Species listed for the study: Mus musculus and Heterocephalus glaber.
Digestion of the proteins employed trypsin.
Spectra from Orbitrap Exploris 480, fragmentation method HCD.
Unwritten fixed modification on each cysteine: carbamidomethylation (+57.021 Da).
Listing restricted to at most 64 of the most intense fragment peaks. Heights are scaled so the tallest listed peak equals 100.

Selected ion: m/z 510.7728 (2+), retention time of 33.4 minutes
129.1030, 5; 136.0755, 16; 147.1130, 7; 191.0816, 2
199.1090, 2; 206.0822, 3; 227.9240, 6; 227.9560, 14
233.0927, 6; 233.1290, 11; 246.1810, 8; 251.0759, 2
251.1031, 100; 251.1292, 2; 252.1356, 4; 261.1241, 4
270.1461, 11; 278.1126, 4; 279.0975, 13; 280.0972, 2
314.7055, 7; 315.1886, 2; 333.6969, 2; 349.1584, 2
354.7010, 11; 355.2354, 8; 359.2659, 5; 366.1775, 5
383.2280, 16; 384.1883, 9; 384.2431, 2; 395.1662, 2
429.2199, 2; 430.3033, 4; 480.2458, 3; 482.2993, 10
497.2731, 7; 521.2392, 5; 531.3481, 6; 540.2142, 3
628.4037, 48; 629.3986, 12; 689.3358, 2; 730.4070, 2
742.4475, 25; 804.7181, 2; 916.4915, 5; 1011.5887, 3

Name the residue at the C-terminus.
The residue is lysine (K).

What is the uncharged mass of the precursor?
Mass (neutral) 1019.531 Da, computed as (m/z − 1.00728) × 2.

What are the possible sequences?
DYNPTAIVK
Conf.: almost certain
Other candidates: none

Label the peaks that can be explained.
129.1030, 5 [y1-H2O]; 136.0755, 16 [imm(Y)]; 147.1130, 7 [y1]; 191.0816, 2 [n/a]
199.1090, 2 [PT internal]; 206.0822, 3 [n/a]; 227.9240, 6 [n/a]; 227.9560, 14 [n/a]
233.0927, 6 [n/a]; 233.1290, 11 [n/a]; 246.1810, 8 [y2]; 251.0759, 2 [n/a]
251.1031, 100 [a2]; 251.1292, 2 [n/a]; 252.1356, 4 [PTA-H2O internal]; 261.1241, 4 [n/a]
270.1461, 11 [PTA internal]; 278.1126, 4 [YN internal]; 279.0975, 13 [b2]; 280.0972, 2 [n/a]
314.7055, 7 [y6 2+]; 315.1886, 2 [n/a]; 333.6969, 2 [n/a]; 349.1584, 2 [n/a]
354.7010, 11 [n/a]; 355.2354, 8 [n/a]; 359.2659, 5 [y3]; 366.1775, 5 [n/a]
383.2280, 16 [PTAI internal]; 384.1883, 9 [NPTA internal]; 384.2431, 2 [n/a]; 395.1662, 2 [n/a]
429.2199, 2 [n/a]; 430.3033, 4 [y4]; 480.2458, 3 [n/a]; 482.2993, 10 [PTAIV internal]
497.2731, 7 [n/a]; 521.2392, 5 [n/a]; 531.3481, 6 [y5]; 540.2142, 3 [n/a]
628.4037, 48 [y6]; 629.3986, 12 [n/a]; 689.3358, 2 [n/a]; 730.4070, 2 [n/a]
742.4475, 25 [y7]; 804.7181, 2 [n/a]; 916.4915, 5 [n/a]; 1011.5887, 3 [n/a]